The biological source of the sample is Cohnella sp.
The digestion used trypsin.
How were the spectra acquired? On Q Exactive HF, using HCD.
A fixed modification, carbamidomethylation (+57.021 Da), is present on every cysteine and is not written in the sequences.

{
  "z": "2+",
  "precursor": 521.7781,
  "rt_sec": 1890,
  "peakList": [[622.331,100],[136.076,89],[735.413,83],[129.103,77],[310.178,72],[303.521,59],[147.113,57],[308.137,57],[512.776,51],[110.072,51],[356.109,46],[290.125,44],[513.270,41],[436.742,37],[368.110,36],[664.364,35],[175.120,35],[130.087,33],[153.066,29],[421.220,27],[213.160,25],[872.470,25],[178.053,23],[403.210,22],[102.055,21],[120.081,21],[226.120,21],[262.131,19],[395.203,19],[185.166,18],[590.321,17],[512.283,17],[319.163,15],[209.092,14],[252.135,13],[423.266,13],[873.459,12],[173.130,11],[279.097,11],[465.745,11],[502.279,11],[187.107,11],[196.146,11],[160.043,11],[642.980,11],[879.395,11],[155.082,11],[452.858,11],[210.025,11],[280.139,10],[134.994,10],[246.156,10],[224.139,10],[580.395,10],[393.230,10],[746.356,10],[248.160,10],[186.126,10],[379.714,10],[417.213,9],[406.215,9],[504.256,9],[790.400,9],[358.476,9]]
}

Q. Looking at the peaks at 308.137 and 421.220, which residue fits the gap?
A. Taking the difference yields 113.083, in agreement with leucine or isoleucine (L/I), residue mass 113.084.

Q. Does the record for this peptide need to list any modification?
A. Yes. On the peptide: acetylation on the N-terminus.

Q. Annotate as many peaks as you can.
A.
m/z 175.120: y1 +R
m/z 395.203: y3 +YG
m/z 262.131: y4^2+ +Q
m/z 622.331: y5 +V
m/z 735.413: y6 +L
m/z 872.470: y7 +H
m/z 436.742: y7^2+
m/z 308.137: b3 +[Acetyl]-AGH
m/z 421.220: b4 +L
m/z 406.215: b7^2+ +VQY
m/z 153.066: b2-18
m/z 290.125: b3-18
m/z 403.210: b4-18
m/z 502.279: b5-18
m/z 280.139: a3
m/z 512.776: p-18^2+
m/z 513.270: p-17^2+
m/z 185.166: LV-28 internal
m/z 213.160: LV internal
m/z 110.072: imm(H)
m/z 136.076: imm(Y)

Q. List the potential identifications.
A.
1) [Acetyl]-AGHLVQYGR (prob. 99%)

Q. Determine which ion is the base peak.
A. What appears at m/z 622.331 is y5, namely the last 5 residues (VQYGR), charge 1+.

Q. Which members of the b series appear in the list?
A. b3, b4 and b7.